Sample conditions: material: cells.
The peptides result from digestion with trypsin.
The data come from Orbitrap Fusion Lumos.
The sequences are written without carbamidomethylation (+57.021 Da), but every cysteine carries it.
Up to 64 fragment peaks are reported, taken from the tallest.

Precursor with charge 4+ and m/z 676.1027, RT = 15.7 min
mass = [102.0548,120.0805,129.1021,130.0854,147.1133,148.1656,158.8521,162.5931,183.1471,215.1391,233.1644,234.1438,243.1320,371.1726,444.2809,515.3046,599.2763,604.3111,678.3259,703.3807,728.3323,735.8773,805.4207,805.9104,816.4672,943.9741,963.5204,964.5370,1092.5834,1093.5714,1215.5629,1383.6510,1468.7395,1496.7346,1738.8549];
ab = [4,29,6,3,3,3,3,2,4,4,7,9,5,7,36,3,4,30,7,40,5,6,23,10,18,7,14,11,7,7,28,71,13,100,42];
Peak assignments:
mz,ion
147.1133,y1 +K
234.1438,y2 +S
444.2809,y4 +PL
604.3111,y5 +C
703.3807,y6 +V
816.4672,y7 +L
963.5204,y8 +F
1092.5834,y9 +E
1215.5629,b10
1383.6510,b12 +PA
1496.7346,b13 +L
805.4207,b14++ +L
1738.8549,b15 +E
129.1021,y1-H2O
130.0854,y1-NH3
599.2763,b10-H2O++
1468.7395,a13
215.1391,internal LE-CO
243.1320,internal LE
371.1726,internal CPL
728.3323,internal PPRDFD
102.0548,immonium E
120.0805,immonium F
Proposed peptide: KTEEPPRDFDPALLEFLVCPLSK
Match confidence: confident
Other possibilities: -
Mods: only the fixed ones
Molecular formula: C123H193N29O37S
Precursor mass error: -0.6 ppm
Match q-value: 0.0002
Precursor neutral mass: 2700.382 Da
Order taken from the database: K1-D10, P11-A12, P20-L21